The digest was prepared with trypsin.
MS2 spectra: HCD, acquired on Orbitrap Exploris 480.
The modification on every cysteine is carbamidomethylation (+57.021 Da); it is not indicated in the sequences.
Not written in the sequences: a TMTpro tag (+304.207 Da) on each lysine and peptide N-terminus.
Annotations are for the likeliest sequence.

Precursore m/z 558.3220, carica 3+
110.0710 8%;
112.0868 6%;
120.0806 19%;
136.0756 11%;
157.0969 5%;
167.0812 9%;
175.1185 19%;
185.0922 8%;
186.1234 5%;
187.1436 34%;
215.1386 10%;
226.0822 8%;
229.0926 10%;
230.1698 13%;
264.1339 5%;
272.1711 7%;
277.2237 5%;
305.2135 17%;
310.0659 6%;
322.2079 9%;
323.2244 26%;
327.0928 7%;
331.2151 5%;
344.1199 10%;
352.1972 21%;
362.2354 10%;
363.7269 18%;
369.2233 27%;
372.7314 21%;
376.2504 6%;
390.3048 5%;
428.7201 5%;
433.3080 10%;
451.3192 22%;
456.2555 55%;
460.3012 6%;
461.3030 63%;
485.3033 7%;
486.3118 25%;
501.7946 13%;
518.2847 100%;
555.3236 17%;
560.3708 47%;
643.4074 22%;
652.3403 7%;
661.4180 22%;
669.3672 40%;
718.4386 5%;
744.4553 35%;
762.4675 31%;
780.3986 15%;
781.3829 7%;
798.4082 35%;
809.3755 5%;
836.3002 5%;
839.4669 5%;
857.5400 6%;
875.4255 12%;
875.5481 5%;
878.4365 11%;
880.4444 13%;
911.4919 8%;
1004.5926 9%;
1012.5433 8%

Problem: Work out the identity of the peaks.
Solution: y1 = 175.1185 | y2 = 272.1711 | y3 = 369.2233 | y4 = 456.2555 | y5 = 555.3236 | y6 = 669.3672 | y7 = 798.4082 | y8 = 911.4919 | y9 = 1012.5433 | b1 = 362.2354 | b2 = 461.3030 | b3 = 560.3708 | b4 = 661.4180 | b5 = 762.4675 | b6 = 875.5481 | b7 = 1004.5926 | y3-NH3 = 352.1972 | y6-NH3 = 652.3403 | y7-H2O = 780.3986 | y7-NH3 = 781.3829 | b4-H2O = 643.4074 | b5-H2O = 744.4553 | b6-H2O = 857.5400 | a2 = 433.3080 | internal SP-CO = 157.0969 | internal SP-H2O = 167.0812 | internal SP = 185.0922 | internal TL-CO = 187.1436 | internal TL = 215.1386 | Imm-R-NH3 = 112.0868 | whole tag = 305.2135

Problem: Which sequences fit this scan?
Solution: GVVTTLENVSPPR
P(correct): 0.99

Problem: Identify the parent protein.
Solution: Fibronectin (FN1, P02751), residues 1897 to 1909.